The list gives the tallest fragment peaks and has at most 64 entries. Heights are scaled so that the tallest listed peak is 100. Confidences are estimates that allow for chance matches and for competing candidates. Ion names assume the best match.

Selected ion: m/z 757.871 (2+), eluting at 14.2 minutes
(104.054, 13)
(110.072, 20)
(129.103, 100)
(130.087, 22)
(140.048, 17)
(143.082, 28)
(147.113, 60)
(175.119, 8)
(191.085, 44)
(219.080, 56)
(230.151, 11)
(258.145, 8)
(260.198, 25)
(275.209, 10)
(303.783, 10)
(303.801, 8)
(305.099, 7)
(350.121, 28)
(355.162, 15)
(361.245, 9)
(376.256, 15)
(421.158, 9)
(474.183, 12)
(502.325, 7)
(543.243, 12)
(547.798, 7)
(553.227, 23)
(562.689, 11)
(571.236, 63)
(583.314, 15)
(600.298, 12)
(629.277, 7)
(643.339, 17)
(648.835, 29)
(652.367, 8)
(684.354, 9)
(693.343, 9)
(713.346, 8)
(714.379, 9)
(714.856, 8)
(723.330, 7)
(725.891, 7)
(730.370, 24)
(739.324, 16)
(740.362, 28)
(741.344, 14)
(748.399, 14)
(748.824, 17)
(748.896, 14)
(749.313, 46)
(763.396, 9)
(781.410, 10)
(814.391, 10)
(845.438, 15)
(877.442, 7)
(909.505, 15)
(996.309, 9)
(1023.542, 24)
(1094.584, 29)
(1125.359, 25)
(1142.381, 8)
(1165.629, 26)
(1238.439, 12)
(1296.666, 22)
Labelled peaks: 147.113 (y1) | 275.209 (y2) | 376.256 (y3) | 652.367 (y5) | 781.410 (y6) | 909.505 (y7) | 1023.542 (y8) | 1094.584 (y9) | 547.798 (y9(2+)) | 421.158 (b4) | 129.103 (y1-H2O) | 130.087 (y1-NH3) | 763.396 (y6-H2O) | 713.346 (y12-H2O(2+)) | 474.183 (b5-H2O) | 350.121 (int MMS) | 104.054 (M immonium)
Shortlist: {"AMMSANKEFETKK": 0.99}
Molecular formula: C64H107N17O21S2; Theoretical neutral mass: 1513.7269 Da; Intensity explained: 32%; Cleavages seen: 8 of 12; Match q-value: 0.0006; Protein match: Myosin heavy chain, striated muscle-like isoform X1 (LOC116299520, A0A6P8IE54); Neutral mass: 1513.727 Da

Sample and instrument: Species: Actinia fragacea. SDT lysis with sonication (tissues homogenised), FASP with trypsin digestion, C18 desalting; nano-LC-MS/MS on PepMap C18 column, Q Exactive HF, positive mode, data-dependent top-15 acquisition. Sample conditions: extract: SDT buffer protein extract, trypsin digest. The digesting enzyme was trypsin. How were the spectra acquired? On Q Exactive HF, using HCD.